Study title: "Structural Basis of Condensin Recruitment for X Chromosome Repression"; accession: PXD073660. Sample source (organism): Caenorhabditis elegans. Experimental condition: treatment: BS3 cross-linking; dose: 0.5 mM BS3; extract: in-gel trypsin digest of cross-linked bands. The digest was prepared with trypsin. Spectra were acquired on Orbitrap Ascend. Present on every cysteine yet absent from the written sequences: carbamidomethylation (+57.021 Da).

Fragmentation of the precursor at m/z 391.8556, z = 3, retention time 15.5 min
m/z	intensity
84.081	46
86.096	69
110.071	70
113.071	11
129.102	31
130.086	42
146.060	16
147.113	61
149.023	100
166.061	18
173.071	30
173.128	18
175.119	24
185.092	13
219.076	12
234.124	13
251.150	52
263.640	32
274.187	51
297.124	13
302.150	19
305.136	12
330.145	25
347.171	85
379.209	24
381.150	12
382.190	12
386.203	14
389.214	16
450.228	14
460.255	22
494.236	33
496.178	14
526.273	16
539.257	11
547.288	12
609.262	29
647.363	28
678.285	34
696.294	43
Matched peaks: 147.113: y1, 251.150: b2, 379.209: b3, 494.236: b4, 609.262: b5, 305.136: b5^2, 696.294: b6, 129.102: y1-18, 130.086: y1-17, 347.171: y2-18, 460.255: y3-18, 547.288: y4-18, 678.285: b6-18, 381.150: internal HQD, 496.178: internal HQDD, 84.081: K-17 immonium, 86.096: L/I immonium, 110.071: H immonium
Hits:
* IHQDDSLW(+31.99)K (confidence 90%)
Modifications: dioxidation on W8 | Monoisotopic mass: 1172.5462 Da | Cleavages seen: 6 of 8 | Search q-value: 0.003 | Protein: Condensin complex subunit 1 (dpy-28, Q9U2M1) | Observed mass: 1172.545 Da | Residues whose order the peaks leave open: I1-H2, L7-W8